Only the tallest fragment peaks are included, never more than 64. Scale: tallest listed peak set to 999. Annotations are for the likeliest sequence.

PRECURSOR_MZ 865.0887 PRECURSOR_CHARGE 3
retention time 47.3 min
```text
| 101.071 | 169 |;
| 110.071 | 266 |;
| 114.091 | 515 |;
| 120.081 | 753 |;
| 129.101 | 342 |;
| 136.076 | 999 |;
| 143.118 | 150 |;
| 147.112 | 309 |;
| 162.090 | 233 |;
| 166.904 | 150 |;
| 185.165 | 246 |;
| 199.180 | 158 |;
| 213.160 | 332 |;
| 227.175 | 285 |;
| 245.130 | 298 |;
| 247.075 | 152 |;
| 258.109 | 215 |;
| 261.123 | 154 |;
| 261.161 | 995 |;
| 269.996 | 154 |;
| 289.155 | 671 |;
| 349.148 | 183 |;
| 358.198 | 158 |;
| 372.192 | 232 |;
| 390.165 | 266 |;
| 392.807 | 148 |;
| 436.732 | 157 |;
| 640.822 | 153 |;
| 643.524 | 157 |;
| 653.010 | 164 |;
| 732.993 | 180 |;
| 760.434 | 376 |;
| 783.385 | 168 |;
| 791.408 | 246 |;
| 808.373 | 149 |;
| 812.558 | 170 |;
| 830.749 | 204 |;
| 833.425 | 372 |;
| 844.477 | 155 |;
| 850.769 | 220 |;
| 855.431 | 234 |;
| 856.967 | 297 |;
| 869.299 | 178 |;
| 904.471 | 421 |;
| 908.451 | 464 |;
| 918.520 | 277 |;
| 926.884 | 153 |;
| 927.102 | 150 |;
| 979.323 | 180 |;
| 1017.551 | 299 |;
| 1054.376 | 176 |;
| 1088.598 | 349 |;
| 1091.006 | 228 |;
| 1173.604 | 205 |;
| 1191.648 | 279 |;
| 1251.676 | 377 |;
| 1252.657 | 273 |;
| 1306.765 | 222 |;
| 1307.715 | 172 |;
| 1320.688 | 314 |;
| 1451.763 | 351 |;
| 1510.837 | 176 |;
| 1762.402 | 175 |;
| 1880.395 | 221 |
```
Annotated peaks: 147.112 [y1], 833.425 [y7], 1017.551 [y9], 289.155 [b2], 129.101 [y1-18], 372.192 [b3-18], 114.091 [a1], 261.161 [a2], 258.109 [int(AAD)], 349.148 [int(GGYA)], 110.071 [immonium H], 120.081 [immonium F], 136.076 [immonium Y]
Best candidate: (ac)-VFTSSTISGGYAEYALAADHTVYK (60%)
Measured neutral mass: 2592.244 Da

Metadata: The sample material stems from Homo sapiens. Protease for the digest: trypsin. Tandem mass spectra were obtained by HCD.